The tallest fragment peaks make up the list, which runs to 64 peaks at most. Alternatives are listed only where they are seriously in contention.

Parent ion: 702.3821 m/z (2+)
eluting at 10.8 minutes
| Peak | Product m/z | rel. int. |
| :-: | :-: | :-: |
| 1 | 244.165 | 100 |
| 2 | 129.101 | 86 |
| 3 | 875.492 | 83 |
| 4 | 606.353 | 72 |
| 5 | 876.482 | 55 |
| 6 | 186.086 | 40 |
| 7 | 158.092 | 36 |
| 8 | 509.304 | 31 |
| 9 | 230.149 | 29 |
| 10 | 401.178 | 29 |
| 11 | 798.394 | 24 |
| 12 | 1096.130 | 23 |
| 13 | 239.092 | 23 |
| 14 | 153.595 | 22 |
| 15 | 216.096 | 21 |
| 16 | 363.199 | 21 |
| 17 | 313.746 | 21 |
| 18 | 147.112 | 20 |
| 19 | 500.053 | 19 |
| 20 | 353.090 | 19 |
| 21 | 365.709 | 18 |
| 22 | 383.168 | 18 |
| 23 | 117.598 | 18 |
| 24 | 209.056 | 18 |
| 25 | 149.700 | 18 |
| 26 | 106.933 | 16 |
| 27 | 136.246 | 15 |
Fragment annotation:
| m/z | ion |
|---|---|
| 129.10 | y1-H2O |
| 147.11 | y1 |
| 158.09 | a2 |
| 186.09 | b2 |
| 216.10 | NT internal |
| 230.15 | TK internal |
| 244.17 | y2 |
| 363.20 | APPP internal |
| 383.17 | b4-H2O |
| 401.18 | b4 |
| 509.30 | y5 |
| 606.35 | y6 |
| 875.49 | y9 |
Best match: NANTKPTAPPPAPK 99%
Molecular formula: C62H102N18O19
Calculated mass: 1402.7569 Da
Precursor mass error: -5.1 ppm
Bond coverage: 7 of 13
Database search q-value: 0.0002
Order taken from the database: N1-A2, N3-T4, P6-A8, P10-A12

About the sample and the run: The sample was taken from Nitrospira moscoviensis. Sample conditions: run type: fraction series; strain: M-1; genome: NZ_CP011801.1; material: cells; medium: NOB mineral salts medium with nitrite; setting: membrane bioreactor, steady state; extract: soluble protein fraction, high pH reversed-phase fractionated; fraction: high pH fraction 2. The proteins underwent trypsin digestion. Source instrument: Q Exactive.